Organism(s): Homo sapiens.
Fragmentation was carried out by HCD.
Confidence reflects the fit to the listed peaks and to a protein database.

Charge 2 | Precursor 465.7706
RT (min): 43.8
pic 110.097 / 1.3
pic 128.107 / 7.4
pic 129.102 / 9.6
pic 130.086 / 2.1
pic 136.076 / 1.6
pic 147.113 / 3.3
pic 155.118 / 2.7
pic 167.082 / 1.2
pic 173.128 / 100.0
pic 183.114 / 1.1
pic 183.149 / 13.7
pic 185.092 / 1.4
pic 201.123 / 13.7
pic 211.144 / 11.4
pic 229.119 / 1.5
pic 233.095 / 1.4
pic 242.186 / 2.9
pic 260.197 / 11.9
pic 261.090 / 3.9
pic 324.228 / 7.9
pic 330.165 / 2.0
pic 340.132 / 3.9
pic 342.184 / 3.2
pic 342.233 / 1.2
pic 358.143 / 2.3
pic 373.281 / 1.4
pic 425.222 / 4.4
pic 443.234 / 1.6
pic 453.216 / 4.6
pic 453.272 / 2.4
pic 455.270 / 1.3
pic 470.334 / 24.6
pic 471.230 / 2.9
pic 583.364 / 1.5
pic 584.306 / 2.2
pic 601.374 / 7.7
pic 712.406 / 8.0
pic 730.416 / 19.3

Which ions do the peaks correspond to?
[(147.113, "y(1)"), (260.197, "y(2)"), (373.281, "y(3)"), (470.334, "y(4)"), (601.374, "y(5)"), (730.416, "y(6)"), (201.123, "b(2)"), (330.165, "b(3)"), (129.102, "y(1)-H2O"), (130.086, "y(1)-NH3"), (242.186, "y(2)-H2O"), (712.406, "y(6)-H2O"), (183.114, "b(2)-H2O"), (173.128, "a(2)"), (183.149, "internal PI-CO"), (211.144, "internal PI"), (229.119, "internal VE"), (233.095, "internal EM-CO"), (261.090, "internal EM"), (324.228, "internal PIL"), (340.132, "internal EMP-H2O"), (342.184, "internal MPI"), (358.143, "internal EMP"), (455.270, "internal MPIL"), (471.230, "internal EMPI")]

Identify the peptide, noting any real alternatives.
{"TVEMPILK": "very high, 99%"}

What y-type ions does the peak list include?
y1, y2, y3, y4, y5 and y6.

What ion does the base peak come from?
What appears at m/z 173.128 is a(2), namely the first 2 residues (TV), charge 1+, minus CO.

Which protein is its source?
C-terminal-binding protein 1 (CTBP1, Q13363), residues 39 to 46 (shared; other genes: 1).

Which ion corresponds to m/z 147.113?
The peak at m/z 147.113 is the ion y(1), which here means the last residue (K), charge 1+.